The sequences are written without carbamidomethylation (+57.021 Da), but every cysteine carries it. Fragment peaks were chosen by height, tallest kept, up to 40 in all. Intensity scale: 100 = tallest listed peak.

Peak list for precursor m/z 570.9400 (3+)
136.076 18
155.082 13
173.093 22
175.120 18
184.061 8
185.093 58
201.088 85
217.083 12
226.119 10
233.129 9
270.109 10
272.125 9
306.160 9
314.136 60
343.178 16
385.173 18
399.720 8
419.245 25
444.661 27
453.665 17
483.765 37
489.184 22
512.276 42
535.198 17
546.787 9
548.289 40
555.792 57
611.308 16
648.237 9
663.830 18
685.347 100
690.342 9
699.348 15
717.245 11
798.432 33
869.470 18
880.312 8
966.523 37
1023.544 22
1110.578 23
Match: (+42.01)-AAEASESGPALHELMR (prob. 90%)
Mass error: -3.6 ppm; Share of listed intensity explained: 84%; Cleavages seen: 13 of 15; Source protein: E3 ubiquitin-protein ligase NHLRC1 (NHLRC1, Q6VVB1); Protein positions: 2-17; Species: Homo sapiens; Residues the ladder does not order: A1-A2, S5-E6
Matched peaks:
136.076 18 unassigned
155.082 13 internal GP
173.093 22 internal AE-CO
175.120 18 y1
184.061 8 unassigned
185.093 58 b2
201.088 85 internal AE
217.083 12 internal SE
226.119 10 internal GPA
233.129 9 unassigned
270.109 10 unassigned
272.125 9 internal AEA
306.160 9 y2
314.136 60 b3
343.178 16 y5^2+
385.173 18 b4
399.720 8 y6^2+
419.245 25 y3
444.661 27 unassigned
453.665 17 unassigned
483.765 37 y8^2+
489.184 22 unassigned
512.276 42 y9^2+
535.198 17 unassigned
546.787 9 y10-H2O^2+
548.289 40 y4
555.792 57 y10^2+
611.308 16 y11-H2O^2+
648.237 9 unassigned
663.830 18 y12^2+
685.347 100 y5
690.342 9 y13-H2O^2+
699.348 15 y13^2+
717.245 11 unassigned
798.432 33 y6
869.470 18 y7
880.312 8 unassigned
966.523 37 y8
1023.544 22 y9
1110.578 23 y10

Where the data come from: Species of origin: Homo sapiens. The peptides result from digestion with trypsin. MS2 fragmentation method: HCD.